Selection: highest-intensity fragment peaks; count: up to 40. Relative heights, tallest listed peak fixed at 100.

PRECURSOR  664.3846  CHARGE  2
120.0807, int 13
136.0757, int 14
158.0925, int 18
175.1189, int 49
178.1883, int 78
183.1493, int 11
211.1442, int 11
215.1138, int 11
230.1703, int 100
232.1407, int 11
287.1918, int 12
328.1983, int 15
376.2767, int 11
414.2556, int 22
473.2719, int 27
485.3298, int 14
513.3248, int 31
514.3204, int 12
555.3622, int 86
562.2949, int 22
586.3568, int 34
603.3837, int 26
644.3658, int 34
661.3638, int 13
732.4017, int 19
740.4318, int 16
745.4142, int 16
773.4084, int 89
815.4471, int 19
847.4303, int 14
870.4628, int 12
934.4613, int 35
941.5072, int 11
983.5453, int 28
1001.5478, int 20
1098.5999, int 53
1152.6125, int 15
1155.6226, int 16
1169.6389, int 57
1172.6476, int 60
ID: [TMT6plex]-PSVMEPILGR (confidence 0.99)
Molecular formula: C56[13C]4H103N14[15N]O16S
Explained intensity: 50%
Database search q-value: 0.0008
Protein match: Perilipin-1 (PLIN1, O60240)
Organism: Homo sapiens
Neutral mass: 1326.755 Da
Residues whose order the peaks leave open: none
Explained peaks: y1 = 175.12, y2 = 232.14, y5 = 555.36, y7 = 815.45, y9 = 1001.55, b2 = 414.26, b3 = 513.32, b4 = 644.37, b5 = 773.41, b6 = 870.46, b7 = 983.55, y1-NH3 = 158.09, y2-NH3 = 215.11, y3-NH3 = 328.20, a3 = 485.33, a5 = 745.41, tag ion = 230.17

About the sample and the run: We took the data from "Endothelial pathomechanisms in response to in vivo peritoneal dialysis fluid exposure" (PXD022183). Sample species: Homo sapiens. enzyme=trypsin. The instrument was Q Exactive, and the fragmentation method was HCD.